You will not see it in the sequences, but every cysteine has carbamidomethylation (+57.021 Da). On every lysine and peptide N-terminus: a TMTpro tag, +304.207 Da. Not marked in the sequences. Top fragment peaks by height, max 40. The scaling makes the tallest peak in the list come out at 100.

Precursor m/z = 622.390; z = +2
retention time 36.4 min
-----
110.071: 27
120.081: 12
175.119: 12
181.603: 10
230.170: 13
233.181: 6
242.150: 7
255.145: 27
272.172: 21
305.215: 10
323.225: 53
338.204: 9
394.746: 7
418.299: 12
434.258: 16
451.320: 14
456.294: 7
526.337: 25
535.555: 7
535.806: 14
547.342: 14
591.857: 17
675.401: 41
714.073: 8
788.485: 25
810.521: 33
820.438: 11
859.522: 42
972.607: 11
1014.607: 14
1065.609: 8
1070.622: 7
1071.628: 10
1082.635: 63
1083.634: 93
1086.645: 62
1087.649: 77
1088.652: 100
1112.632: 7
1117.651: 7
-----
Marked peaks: {"859.522": "b5", "675.401": "b3", "810.521": "y7", "255.145": "y2-NH3", "788.485": "b4", "272.172": "y2", "434.258": "b1", "547.342": "b2", "175.119": "y1", "972.607": "b6", "305.215": "intact tag", "456.294": "y4"}
Proposed sequence: ELQLALPR
Match probability: 0.50
Close rivals: EIQLAIPR - 0.50
The I/L forms fit the peaks equally well.
Measured neutral mass: 1242.765 Da

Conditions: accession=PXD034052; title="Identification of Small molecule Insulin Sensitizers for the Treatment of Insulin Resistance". The sample is from Mus musculus. Protease used: trypsin. The fragmentation method was HCD, and the measurements were made on Orbitrap Eclipse.